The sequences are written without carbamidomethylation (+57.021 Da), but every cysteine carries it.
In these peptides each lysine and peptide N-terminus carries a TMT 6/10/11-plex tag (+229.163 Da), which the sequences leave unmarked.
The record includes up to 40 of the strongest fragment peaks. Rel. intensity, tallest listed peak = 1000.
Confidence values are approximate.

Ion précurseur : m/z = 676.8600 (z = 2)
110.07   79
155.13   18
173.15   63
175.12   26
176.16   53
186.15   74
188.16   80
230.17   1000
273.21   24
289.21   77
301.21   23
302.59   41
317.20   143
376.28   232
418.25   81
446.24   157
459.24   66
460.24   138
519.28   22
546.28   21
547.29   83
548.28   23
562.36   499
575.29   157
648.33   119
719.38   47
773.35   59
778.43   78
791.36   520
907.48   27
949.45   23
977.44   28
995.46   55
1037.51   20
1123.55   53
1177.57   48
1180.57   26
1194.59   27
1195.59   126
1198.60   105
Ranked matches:
  SEETDWK: 99%
PTMs: only the fixed ones | Error: +2.1 ppm | Intensity explained: 68% | Bond coverage: 5 of 6 | From protein: Titin (Ttn, A2ASS6) | Species: Mus musculus | Order not shown by the fragments: T4-D5
Fragment annotation:
m/z 376.28: y1
m/z 562.36: y2
m/z 778.43: y4
m/z 907.48: y5
m/z 317.20: b1
m/z 446.24: b2
m/z 575.29: b3
m/z 791.36: b5
m/z 977.44: b6
m/z 773.35: b5-18
m/z 289.21: a1
m/z 418.25: a2
m/z 949.45: a6
m/z 230.17: whole tag

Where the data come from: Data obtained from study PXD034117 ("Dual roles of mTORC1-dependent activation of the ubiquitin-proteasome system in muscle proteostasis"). Organism: Mus musculus. Gastrocnemius or tibialis anterior lysed in SDC, trypsin digested, TMT 10-plex labeled, high-pH fractionated into 12 fractions; nanoLC (EASY-nLC 1000, C18, 90 min gradient) on Q Exactive HF, HCD. Sample details: material: skeletal muscle. Digestion: trypsin. Mass spectrometer: Q Exactive HF.